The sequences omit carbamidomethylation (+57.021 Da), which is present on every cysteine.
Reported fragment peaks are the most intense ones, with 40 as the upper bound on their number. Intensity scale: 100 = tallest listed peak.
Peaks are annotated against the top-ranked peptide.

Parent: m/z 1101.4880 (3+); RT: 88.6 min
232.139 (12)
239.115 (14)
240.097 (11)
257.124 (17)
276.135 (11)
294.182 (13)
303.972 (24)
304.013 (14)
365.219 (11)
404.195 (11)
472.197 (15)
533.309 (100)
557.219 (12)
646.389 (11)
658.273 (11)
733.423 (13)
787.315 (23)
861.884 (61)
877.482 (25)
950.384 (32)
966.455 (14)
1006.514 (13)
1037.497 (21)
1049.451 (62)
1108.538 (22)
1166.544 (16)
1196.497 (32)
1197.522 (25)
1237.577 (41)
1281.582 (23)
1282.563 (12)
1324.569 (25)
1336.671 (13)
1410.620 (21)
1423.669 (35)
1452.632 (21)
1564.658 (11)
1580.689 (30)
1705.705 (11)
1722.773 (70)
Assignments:
y2	294.182
y3	365.219
y5	533.309
y6	646.389
y7	733.423
y9	877.482
y10	1006.514
y11	1166.544
y12	1281.582
y13	1410.620
y16	1722.773
y16²⁺	861.884
b4	472.197
b5	658.273
b6	787.315
b7	950.384
b8	1049.451
b9	1196.497
b10	1324.569
b11	1452.632
b12	1580.689
y16-NH3	1705.705
QQ internal	257.124
FQ internal	276.135
FQQ internal	404.195
PSQED internal	557.219
ID: GNHYWEYVFQQQPSQEDCEGSSLPAAFK
Match confidence: near certain, 99%
Close rivals: none close
Calculated monoisotopic mass: 3301.4411 Da | Mass error: +0.3 ppm | Organism: Bos taurus

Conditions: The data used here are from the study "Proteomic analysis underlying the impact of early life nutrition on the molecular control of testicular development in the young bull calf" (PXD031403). This sample is of Bos taurus origin. Sample conditions: material: testes parenchyma. Protease: trypsin. The instrument was Q Exactive, and the fragmentation method was HCD.